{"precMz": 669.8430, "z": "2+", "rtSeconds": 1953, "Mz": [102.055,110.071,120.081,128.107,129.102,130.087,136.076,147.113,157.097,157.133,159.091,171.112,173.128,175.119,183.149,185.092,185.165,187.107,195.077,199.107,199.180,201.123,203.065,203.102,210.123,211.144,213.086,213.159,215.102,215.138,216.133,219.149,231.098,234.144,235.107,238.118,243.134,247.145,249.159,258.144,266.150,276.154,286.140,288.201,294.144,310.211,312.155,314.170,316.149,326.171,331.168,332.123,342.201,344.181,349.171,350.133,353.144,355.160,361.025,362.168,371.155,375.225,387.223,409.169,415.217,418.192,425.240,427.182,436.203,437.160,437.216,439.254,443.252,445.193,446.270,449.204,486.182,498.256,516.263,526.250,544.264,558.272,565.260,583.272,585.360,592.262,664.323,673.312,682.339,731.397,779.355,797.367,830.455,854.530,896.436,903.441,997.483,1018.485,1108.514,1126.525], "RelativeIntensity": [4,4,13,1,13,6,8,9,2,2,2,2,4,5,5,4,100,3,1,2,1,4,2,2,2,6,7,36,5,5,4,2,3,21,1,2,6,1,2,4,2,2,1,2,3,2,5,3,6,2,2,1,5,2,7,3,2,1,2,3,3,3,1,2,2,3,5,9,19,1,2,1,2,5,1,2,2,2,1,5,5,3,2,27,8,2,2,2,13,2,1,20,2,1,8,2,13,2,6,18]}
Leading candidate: VIETVDVFSDSK
Conf.: confident, 99%
Modified residues: none; Molecular formula: C59H95N13O22; Mass error: -0.0 ppm; Matched intensity: 75%; Backbone bonds with an ion: 10 of 11; Observed mass: 1337.671 Da; Specificity: one end was not made by the enzyme
Fragment annotation: {"102.055": "imm E", "120.081": "imm F", "129.102": "y1-H2O", "130.087": "y1-NH3", "147.113": "y1", "173.128": "int TV-CO", "185.165": "a2", "187.107": "int VD-CO", "201.123": "int TV", "203.065": "int SD", "203.102": "int ET-CO", "213.086": "int ET-H2O", "213.159": "b2", "215.102": "int VD", "215.138": "int IE-CO", "216.133": "y2-H2O", "219.149": "int VF-CO", "231.098": "int ET", "234.144": "y2", "235.107": "int FS", "243.134": "int IE", "247.145": "int VF", "314.170": "int VDV", "316.149": "int TVD", "326.171": "int IET-H2O", "332.123": "int FSD-H2O", "342.201": "b3", "344.181": "int IET", "349.171": "y3", "350.133": "int FSD", "362.168": "int DVF", "415.217": "int TVDV", "418.192": "y4-H2O", "425.240": "b4-H2O", "436.203": "y4", "443.252": "b4", "445.193": "int ETVD", "449.204": "int DVFS", "565.260": "y5-H2O", "583.272": "y5", "664.323": "y6-H2O", "682.339": "y6", "779.355": "y7-H2O", "797.367": "y7", "896.436": "y8", "997.483": "y9", "1108.514": "y10-H2O", "1126.525": "y10"}

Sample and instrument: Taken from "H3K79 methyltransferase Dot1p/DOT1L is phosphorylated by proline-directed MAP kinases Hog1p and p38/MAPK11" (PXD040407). Source species: Saccharomyces cerevisiae. The study maps sites on the H3K79 methyltransferase Dot1p that are phosphorylated by the MAP kinase Hog1p, using in vitro kinase assays with dead-kinase controls (Hog1p-K52R, Hog1p-D144A) to rule out co-purified kinases. This entry holds one run: Dot1p purified from a yeast hog1 slt2 double-knockout strain. Experimental condition: material: purified Dot1p protein (gel band). Digestion: trypsin. The experiment used Q Exactive HF as its mass spectrometer.